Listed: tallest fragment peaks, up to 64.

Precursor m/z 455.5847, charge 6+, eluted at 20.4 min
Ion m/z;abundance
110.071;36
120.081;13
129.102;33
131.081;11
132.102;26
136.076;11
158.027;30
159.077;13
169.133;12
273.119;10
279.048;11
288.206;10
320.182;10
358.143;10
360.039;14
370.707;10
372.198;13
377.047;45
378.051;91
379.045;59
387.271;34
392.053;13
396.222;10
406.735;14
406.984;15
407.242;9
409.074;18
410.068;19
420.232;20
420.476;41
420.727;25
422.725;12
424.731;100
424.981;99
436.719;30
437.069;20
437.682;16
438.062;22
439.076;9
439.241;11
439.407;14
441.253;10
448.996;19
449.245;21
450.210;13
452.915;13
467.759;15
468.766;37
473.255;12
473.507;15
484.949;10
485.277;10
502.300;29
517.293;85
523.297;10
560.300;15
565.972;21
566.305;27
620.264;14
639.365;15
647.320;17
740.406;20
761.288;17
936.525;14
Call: GRSRSAQEPARKKQDPPVTHDLRV (90%)
Modifications: none
Molecular formula: C114H194N42O36
Monoisotopic mass: 2727.4641 Da
Mass error: +0.2 ppm
Explained intensity: 28%
Bond coverage: 9 of 23
Protein's organism: Homo sapiens
Stretches of unproven order: G1-Q7, P9-K13, Q14-D15, P17-V18, L22-V24
Fragment matches: 110.071 = H immonium; 320.182 = y5++; 370.707 = y6++; 372.198 = b7++; 387.271 = y3; 436.719 = b8++; 468.766 = y8++; 484.949 = b13+++; 485.277 = y4-NH3; 502.300 = y4; 517.293 = y9++; 565.972 = b15+++; 566.305 = b15+++ iso1; 639.365 = y5; 647.320 = int. PPVTHD; 740.406 = y6; 936.525 = y8

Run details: Organisms in this study: Escherichia coli and Homo sapiens. Sample conditions: strain: A549; material: cells. Measurement was carried out with no protease digestion. Precursors were fragmented using HCD; instrument: Orbitrap Exploris 480.